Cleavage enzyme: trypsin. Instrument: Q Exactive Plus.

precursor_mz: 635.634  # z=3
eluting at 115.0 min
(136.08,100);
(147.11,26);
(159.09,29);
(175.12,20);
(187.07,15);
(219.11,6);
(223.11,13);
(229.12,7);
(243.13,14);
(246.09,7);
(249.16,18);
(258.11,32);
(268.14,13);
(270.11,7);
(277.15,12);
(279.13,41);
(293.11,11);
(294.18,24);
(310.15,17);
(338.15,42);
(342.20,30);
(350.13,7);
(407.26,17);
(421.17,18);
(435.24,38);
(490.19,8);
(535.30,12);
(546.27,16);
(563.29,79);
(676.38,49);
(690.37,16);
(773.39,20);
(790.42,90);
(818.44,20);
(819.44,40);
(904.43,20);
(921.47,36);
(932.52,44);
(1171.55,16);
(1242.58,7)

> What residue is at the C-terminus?
The residue is tyrosine (Y).

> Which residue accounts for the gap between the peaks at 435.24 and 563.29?
A residue mass of 128.06, that of glutamine (Q), matches the observed gap of 128.05.

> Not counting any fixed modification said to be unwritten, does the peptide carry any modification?
The answer is no.

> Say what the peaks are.
136.08 immonium Y; 790.42 y6; 563.29 y4; 676.38 y5; 279.13 y2; 435.24 y3; 921.47 y7; 258.11 b3; 904.43 y7-17; 773.39 y6-17; 421.17 b4; 249.16 int. YI-28; 546.27 y4-17; 1171.55 y9; 187.07 int. GE; 243.13 int. IE; 277.15 int. YI; 293.11 int. EY; 1242.58 y10; 350.13 int. GEY; 246.09 int. MN

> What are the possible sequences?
{"AGEYIEASYMNLQRPY": "99%"}

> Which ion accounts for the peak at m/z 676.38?
mz=676.38; ion=y5; description=the last 5 residues (LQRPY), charge 1+

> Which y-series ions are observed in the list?
y2, y3, y4, y5, y6, y7, y9 and y10.

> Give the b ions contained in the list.
b3 and b4.